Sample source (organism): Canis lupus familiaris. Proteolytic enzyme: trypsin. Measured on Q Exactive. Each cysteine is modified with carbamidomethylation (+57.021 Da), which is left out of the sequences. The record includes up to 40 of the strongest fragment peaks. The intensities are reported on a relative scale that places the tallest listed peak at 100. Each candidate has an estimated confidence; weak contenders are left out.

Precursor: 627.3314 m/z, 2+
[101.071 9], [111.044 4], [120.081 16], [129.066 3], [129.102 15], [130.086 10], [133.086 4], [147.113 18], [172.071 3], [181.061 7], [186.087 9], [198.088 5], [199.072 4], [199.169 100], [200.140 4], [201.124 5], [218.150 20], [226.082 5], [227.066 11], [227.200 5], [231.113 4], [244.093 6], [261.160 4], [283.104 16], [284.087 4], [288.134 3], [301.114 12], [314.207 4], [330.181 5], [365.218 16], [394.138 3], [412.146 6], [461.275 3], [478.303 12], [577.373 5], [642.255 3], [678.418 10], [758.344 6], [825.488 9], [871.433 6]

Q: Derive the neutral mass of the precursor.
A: It comes to 1252.648 Da, via (m/z − 1.00728) × 2.

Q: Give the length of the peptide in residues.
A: Peptide length = 11 residues.

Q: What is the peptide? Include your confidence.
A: QDGQFTVLFAK, 99%

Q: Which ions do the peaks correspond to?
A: 218.150 = y2; 147.113 = y1; 283.104 = b3-H2O; 365.218 = y3; 120.081 = F immonium; 129.102 = y1-H2O; 301.114 = b3; 478.303 = y4; 227.066 = b2-NH3; 678.418 = y6; 130.086 = y1-NH3; 186.087 = internal GQ; 101.071 = a1; 825.488 = y7; 871.433 = b8-H2O; 412.146 = b4-NH3; 244.093 = b2; 758.344 = b7-H2O; 577.373 = y5; 201.124 = y2-NH3; 226.082 = b2-H2O; 314.207 = internal TVL; 200.140 = y2-H2O; 261.160 = internal LF; 284.087 = b3-NH3; 461.275 = y4-NH3

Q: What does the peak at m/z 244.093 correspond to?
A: mz=244.093; ion=b2; description=the first 2 residues (QD), charge 1+

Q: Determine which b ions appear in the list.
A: b2 and b3.